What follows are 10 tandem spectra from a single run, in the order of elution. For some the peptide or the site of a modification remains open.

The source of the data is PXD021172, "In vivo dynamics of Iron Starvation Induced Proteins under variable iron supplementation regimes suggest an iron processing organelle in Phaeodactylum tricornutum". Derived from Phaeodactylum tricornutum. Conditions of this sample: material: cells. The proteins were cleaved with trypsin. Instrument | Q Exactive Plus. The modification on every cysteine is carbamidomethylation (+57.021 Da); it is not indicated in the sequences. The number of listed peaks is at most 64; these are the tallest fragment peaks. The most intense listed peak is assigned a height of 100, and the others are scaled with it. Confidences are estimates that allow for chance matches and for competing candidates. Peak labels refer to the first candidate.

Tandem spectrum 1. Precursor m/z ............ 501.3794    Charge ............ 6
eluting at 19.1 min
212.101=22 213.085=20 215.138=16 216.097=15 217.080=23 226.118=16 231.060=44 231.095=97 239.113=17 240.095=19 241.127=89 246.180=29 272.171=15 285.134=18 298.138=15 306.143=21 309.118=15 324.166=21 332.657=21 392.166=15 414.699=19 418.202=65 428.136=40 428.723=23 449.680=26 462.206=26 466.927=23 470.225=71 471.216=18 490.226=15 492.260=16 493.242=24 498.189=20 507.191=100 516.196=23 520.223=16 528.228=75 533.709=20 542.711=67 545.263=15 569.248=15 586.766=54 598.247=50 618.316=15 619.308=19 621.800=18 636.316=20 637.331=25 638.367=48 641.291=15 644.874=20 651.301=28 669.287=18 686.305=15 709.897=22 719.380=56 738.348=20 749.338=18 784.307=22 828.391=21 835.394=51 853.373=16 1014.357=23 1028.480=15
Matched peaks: none
Rank 1: unknown
Precursor neutral mass: 3002.233 Da

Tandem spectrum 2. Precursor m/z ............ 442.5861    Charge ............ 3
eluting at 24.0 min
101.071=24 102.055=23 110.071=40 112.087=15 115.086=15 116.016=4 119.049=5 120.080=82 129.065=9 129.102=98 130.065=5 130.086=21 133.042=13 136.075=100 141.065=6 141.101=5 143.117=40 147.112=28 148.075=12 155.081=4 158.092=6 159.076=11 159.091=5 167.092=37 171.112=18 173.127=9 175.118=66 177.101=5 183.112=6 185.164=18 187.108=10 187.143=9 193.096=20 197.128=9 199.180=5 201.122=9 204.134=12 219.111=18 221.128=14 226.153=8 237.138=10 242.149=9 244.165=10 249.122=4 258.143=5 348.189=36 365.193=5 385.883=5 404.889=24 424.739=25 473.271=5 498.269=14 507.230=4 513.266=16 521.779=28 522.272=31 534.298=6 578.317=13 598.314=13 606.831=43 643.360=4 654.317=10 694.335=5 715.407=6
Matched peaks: none
Rank 1: no confident match
Precursor neutral mass: 1324.736 Da

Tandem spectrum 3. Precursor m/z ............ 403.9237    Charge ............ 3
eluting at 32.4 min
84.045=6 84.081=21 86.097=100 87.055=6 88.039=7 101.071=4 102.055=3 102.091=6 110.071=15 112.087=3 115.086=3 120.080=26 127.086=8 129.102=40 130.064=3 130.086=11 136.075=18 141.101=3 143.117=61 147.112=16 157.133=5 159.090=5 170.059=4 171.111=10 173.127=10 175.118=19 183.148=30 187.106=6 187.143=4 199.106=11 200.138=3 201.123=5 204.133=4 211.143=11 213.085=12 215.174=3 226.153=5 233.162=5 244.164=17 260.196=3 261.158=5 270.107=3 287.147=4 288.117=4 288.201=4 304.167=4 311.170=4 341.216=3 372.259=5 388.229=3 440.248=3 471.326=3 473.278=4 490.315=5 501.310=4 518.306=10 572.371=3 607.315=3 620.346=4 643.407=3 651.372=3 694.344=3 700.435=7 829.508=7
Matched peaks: none
Rank 1: no peptide assigned
Precursor neutral mass: 1208.749 Da

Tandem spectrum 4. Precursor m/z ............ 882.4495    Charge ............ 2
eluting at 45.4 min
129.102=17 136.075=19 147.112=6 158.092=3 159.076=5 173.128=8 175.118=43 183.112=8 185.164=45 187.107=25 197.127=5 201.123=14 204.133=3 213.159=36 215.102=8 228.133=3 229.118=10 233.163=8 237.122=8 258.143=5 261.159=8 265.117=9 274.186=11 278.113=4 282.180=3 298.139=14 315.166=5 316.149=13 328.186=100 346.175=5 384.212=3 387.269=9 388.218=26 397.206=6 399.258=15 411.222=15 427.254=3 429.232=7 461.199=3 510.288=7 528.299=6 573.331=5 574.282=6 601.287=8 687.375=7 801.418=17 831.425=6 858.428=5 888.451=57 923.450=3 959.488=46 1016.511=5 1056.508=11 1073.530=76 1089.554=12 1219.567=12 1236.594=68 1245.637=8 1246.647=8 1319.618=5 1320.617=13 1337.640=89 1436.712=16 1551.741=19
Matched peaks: none
Rank 1: unidentified
Precursor neutral mass: 1762.884 Da

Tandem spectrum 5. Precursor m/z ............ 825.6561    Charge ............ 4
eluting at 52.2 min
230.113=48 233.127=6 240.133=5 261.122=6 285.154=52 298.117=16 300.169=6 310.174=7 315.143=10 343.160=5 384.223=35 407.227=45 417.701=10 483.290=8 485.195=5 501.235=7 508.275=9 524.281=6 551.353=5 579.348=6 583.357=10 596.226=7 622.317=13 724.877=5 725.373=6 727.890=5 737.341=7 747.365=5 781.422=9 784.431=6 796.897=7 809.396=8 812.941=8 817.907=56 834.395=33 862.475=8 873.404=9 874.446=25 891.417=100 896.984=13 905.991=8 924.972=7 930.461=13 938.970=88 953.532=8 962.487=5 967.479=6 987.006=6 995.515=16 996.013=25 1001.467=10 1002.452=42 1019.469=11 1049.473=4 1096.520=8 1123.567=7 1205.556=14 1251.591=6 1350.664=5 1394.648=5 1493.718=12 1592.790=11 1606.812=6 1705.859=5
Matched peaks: none
Rank 1: unidentified
Precursor neutral mass: 3298.595 Da

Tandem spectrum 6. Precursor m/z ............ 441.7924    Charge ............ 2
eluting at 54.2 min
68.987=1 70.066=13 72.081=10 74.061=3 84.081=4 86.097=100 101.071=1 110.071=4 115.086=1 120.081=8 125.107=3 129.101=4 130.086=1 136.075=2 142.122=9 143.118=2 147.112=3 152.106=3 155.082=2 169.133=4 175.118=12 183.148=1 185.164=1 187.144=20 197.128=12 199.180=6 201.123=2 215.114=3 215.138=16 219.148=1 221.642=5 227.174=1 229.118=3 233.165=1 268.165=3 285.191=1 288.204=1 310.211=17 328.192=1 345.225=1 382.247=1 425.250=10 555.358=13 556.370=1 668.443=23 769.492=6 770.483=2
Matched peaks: {"immonium L/I": 86.097, "y6": 668.443, "a2": 187.144, "b3-H2O": 310.211, "b2": 215.138, "immonium P": 70.066, "y5": 555.358, "b2-H2O": 197.128, "y1": 175.118, "y4-NH3": 425.250, "LL-CO internal": 199.180, "y7": 769.492, "y4++": 221.642, "immonium T": 74.061, "LPG internal": 268.165, "PG internal": 155.082, "LL internal": 227.174, "y3": 345.225, "y2": 288.204}
Rank 1: LTLLPGLR
Confidence in the match: 98%
Chemical formula: C41H75N11O10
Monoisotopic mass: 881.5698 Da
Intensity explained: 77%
Bonds covered: 7 of 7
Precursor neutral mass: 881.570 Da

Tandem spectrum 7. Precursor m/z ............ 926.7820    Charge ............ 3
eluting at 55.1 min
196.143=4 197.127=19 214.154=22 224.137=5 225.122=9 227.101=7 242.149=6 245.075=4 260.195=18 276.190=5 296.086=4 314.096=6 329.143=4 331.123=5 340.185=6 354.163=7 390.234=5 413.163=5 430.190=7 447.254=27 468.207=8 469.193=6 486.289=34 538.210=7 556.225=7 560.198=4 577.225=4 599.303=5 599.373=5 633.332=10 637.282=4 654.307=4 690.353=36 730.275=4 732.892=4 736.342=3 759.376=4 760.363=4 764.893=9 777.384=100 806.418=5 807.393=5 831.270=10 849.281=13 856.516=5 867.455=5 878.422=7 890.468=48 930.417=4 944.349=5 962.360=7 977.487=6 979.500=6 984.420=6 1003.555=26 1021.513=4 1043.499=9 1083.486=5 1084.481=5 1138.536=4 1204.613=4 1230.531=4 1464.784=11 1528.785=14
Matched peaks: none
Rank 1: unassigned
Precursor neutral mass: 2777.324 Da

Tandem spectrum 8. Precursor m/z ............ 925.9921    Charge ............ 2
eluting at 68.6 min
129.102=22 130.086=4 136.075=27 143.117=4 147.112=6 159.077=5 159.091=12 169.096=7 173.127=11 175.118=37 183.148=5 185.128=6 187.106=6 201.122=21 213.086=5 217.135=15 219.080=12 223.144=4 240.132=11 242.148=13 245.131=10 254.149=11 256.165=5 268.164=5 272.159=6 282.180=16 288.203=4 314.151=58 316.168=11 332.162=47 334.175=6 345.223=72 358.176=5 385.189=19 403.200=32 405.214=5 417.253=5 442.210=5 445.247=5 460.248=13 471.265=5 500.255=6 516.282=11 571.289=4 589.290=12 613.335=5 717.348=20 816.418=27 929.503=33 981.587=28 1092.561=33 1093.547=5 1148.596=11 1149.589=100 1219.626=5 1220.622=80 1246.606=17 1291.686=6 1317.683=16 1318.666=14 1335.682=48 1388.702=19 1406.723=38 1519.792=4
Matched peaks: none
Rank 1: unidentified
Precursor neutral mass: 1849.970 Da

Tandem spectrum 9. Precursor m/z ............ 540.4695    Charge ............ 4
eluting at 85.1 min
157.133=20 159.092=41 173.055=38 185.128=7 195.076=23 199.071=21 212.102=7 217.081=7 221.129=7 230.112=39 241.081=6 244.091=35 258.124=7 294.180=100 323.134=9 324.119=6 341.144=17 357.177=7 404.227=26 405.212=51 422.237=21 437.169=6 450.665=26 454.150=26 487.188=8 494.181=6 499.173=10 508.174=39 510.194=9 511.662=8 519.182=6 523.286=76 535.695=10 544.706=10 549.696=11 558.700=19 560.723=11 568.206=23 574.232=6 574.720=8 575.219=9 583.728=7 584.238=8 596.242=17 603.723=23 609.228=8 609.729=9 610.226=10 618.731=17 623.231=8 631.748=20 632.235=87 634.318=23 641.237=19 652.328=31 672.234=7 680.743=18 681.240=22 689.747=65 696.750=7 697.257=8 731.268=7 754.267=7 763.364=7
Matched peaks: none
Rank 1: not identified
Precursor neutral mass: 2157.849 Da

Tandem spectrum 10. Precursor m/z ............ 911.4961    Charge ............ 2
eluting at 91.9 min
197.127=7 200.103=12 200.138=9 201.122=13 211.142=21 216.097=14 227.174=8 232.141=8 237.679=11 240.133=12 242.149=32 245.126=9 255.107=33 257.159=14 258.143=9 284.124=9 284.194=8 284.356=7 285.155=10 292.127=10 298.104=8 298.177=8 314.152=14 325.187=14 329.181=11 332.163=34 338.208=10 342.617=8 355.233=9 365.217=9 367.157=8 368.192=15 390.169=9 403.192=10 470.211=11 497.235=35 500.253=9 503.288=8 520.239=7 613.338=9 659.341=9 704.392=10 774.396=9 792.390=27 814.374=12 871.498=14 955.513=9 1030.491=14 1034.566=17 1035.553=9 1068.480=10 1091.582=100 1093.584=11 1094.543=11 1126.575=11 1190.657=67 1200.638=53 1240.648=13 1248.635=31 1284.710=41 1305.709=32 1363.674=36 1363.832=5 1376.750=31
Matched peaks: none
Rank 1: unassigned
Precursor neutral mass: 1820.978 Da